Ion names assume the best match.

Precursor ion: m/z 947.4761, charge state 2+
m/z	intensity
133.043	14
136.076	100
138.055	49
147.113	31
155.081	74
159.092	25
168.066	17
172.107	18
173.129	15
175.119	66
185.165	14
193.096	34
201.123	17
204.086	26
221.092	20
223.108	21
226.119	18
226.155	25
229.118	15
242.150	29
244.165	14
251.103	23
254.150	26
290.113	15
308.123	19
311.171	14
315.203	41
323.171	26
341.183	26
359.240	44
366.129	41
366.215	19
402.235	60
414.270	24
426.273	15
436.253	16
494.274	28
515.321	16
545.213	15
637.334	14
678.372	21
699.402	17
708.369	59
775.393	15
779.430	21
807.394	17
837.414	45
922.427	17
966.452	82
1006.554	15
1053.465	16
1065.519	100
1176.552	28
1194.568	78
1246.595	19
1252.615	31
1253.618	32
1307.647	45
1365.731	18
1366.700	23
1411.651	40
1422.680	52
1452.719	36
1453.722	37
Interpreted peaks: 147.113 (y1) | 315.203 (y3) | 402.235 (y4) | 515.321 (y5) | 678.372 (y6) | 779.430 (y7) | 1006.554 (y9) | 1252.615 (y11) | 1365.731 (y12) | 1452.719 (y13) | 201.123 (y2-NH3) | 254.150 (internal PGV) | 341.183 (internal PGVS) | 136.076 (imm Y) | 1253.618 (y11 13C) | 1453.722 (y13 13C)
Assignment: GMPGVSIDMNITYISPAK, confident, 99%
PTMs: none
Elemental formula: C83H136N20O26S2
Calculated monoisotopic mass: 1892.9376 Da
Precursor error: +0.0 ppm
Share of listed intensity explained: 27%
Bond coverage: 10 of 17
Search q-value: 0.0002
Measured neutral mass: 1892.938 Da
Stretches of unproven order: G1-V5, D8-M9, N10-I11, P16-A17
Probably co-isolated: GYSYDLEVEEAYDLAR/2 at m/z 946.93, with 175.119 (y1) | 221.092 (b2) | 308.123 (b3) | 359.240 (y3) | 637.334 (y5) | 708.369 (y6) | 837.414 (y7) | 966.452 (y8) | 1065.519 (y9) | 1194.568 (y10) | 1307.647 (y11) | 1422.680 (y12)

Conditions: Species: Ovis aries. Label-free shotgun proteomics of sperm from tropically adapted hair rams classified as high or low semen freezability based on the loss of post-thaw motility. Each ram contributed two pooled sperm samples, from odd- and even-numbered collection days, each run in technical duplicate. The aim was to find proteins linked to sperm cryotolerance. The sample: strain: hair sheep. Digestion was done with trypsin. The peptides were measured on Q Exactive Plus.